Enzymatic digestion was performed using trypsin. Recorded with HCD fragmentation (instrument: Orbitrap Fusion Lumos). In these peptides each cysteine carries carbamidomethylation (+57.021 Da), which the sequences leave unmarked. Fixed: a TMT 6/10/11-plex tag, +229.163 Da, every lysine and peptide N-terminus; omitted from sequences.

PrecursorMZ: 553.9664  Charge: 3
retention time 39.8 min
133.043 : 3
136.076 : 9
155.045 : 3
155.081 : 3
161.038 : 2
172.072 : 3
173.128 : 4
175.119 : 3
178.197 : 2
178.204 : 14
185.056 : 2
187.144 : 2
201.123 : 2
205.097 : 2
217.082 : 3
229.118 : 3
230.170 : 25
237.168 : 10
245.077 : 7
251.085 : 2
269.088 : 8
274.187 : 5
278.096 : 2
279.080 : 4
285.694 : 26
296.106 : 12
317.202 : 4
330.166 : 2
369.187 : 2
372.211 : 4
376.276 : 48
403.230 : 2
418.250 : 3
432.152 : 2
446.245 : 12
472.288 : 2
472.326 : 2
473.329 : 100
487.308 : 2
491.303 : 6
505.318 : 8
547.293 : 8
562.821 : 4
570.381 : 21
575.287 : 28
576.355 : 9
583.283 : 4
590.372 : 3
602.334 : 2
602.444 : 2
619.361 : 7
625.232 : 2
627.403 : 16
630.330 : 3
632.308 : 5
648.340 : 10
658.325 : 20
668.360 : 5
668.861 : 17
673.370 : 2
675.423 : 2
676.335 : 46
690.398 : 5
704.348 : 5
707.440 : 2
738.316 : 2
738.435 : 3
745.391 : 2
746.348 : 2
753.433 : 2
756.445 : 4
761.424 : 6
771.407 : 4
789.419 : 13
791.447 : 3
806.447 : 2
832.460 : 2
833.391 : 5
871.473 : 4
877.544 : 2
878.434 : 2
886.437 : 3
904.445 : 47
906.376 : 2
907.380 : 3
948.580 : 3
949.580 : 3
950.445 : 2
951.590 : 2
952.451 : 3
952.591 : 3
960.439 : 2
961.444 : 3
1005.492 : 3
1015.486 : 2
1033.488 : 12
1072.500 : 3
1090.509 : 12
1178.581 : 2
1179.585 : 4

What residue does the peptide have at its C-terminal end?
Lysine, symbol K.

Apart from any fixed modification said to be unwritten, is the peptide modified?
None.

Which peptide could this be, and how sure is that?
1. SEETLDEGPPK - 0.99

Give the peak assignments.
155.081: GP internal
201.123: LD-CO internal
217.082: DE-CO internal
229.118: LD internal
230.170: intact tag
237.168: y2(2+)
245.077: DE internal
285.694: y3(2+)
317.202: b1
330.166: TLD internal
376.276: y1
418.250: a2
446.245: b2
473.329: y2
547.293: a3
570.381: y3
575.287: b3
627.403: y4
648.340: a4
658.325: b4-H2O
676.335: b4
738.435: y5-H2O
756.445: y5
761.424: a5
771.407: b5-H2O
789.419: b5
871.473: y6
886.437: b6-H2O
904.445: b6
1005.492: a7
1015.486: b7-H2O
1033.488: b7
1072.500: b8-H2O
1090.509: b8

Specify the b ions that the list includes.
b1, b2, b3, b4, b5, b6, b7 and b8.

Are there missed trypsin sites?
It has none.

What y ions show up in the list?
y1, y2, y3, y4, y5 and y6.